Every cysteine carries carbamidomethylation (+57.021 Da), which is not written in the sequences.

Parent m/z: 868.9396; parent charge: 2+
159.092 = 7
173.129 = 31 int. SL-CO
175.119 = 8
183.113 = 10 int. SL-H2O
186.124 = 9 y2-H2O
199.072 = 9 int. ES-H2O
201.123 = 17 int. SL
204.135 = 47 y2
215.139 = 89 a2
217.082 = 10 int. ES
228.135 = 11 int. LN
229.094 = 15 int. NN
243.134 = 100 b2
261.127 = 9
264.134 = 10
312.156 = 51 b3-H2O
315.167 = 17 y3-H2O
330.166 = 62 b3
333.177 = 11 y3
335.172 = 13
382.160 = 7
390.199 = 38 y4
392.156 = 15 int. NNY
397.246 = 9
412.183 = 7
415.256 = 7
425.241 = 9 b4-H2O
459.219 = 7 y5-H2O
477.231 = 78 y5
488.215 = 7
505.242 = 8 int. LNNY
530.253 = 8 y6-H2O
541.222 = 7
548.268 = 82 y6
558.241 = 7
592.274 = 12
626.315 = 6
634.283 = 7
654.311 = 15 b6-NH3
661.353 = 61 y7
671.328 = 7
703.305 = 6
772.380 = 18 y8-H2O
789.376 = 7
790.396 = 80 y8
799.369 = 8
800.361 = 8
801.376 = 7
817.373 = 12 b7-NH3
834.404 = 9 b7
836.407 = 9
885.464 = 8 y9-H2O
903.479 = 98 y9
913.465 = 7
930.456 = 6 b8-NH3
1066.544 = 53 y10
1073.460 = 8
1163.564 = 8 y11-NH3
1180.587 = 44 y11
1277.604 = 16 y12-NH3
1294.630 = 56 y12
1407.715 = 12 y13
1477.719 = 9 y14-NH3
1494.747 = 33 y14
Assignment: IESLNNYLELASGEGK
Chance of being right: 0.99
Modified residues: none; Error: +1.0 ppm; Bond coverage: 13 of 15; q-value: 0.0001; Neutral mass: 1735.865 Da; Order taken from the database: I1-E2, G15-K16

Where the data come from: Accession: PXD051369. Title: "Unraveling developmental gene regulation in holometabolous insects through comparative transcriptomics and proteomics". Sample source (organism): Bombyx mori. The sample: material: whole animal; time: egg, freshly laid (white); stage: egg. For digestion, trypsin was used. Recorded with HCD fragmentation (instrument: Orbitrap Exploris 480).